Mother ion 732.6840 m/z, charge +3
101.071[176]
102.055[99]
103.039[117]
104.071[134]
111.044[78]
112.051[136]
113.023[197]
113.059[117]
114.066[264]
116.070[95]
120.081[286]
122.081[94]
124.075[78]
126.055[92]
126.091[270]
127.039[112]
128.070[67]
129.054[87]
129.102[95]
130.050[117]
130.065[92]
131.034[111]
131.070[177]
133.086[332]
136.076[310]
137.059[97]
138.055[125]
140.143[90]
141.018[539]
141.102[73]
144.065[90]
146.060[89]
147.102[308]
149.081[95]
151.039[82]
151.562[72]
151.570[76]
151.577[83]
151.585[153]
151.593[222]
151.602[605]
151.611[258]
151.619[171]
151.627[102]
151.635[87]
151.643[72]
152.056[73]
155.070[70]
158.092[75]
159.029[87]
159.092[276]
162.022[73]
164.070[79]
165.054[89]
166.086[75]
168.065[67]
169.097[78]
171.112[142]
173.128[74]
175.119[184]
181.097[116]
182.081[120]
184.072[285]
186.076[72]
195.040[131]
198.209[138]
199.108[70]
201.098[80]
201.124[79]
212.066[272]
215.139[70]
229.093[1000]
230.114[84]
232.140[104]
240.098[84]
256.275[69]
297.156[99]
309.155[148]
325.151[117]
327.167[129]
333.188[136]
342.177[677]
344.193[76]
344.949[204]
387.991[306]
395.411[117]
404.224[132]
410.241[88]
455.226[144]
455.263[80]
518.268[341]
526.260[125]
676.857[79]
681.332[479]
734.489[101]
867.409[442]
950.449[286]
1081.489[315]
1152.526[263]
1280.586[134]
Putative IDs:
1. NNLLAPTQQAM[+15.9949]MWYNATGR, 55%
2. NNLLAPTQQAMM[+15.9949]WYNATGR, 45%
The doubt is over which residue is modified.
Marked peaks (first sequence):
101.071 imm Q
136.076 imm Y
158.092 y1-NH3
159.092 imm W
175.119 y1
201.098 a2
212.066 b2-NH3
229.093 b2
230.114 internal-ATG
232.140 y2
309.155 internal-PTQ-H2O
325.151 b3-NH3
327.167 internal-PTQ
333.188 y3
342.177 b3
404.224 y4
455.226 internal-PTQQ
455.263 b4
518.268 y5
526.260 internal-PTQQA
681.332 y6
867.409 y7
1081.489 y9-CH4SO
1152.526 y10-CH4SO
1280.586 y11-CH4SO

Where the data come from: The sample: organism: Homo sapiens; material: urine; clinical group: healthy; extract: strong anion exchange enriched chondroitin sulfate glycopeptides. The protease here was trypsin. Instrument and fragmentation method: Orbitrap Fusion, HCD.